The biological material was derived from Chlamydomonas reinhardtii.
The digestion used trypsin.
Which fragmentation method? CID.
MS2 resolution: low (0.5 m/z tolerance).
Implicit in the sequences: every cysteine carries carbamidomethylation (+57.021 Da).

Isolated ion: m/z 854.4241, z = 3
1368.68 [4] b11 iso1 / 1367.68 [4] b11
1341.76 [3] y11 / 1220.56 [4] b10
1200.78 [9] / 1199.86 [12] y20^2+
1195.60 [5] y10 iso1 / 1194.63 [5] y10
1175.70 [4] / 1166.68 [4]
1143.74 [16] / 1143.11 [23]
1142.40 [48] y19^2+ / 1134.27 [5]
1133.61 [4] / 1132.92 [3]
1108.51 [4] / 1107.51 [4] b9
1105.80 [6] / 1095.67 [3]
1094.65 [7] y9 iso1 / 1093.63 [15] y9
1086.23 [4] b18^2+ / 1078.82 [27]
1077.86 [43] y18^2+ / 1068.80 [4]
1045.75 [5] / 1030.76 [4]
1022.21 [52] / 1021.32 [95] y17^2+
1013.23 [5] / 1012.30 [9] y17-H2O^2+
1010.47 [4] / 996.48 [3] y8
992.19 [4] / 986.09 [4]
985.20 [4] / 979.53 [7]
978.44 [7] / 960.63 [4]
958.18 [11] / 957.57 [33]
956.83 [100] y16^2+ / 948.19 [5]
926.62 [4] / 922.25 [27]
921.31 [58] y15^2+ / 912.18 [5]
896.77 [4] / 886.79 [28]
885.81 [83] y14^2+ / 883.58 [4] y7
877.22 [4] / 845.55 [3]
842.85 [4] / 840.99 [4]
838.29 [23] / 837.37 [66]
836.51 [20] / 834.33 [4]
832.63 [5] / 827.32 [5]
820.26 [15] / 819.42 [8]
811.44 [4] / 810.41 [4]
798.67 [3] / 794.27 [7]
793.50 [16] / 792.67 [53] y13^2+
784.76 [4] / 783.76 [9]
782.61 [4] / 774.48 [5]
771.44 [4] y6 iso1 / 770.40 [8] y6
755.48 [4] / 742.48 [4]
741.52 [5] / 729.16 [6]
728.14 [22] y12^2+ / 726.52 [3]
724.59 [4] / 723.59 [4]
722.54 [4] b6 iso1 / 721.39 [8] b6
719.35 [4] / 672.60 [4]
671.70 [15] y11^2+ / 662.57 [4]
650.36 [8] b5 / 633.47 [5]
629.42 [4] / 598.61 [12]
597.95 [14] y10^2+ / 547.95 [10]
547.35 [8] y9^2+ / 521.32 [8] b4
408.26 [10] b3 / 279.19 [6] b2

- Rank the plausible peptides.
  YDELEAAWELFTPLLHEIESR
Posterior probability: 99%

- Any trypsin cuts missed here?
  There are none.

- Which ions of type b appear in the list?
  b2, b3, b4, b5, b6, b9, b10, b11 and b18.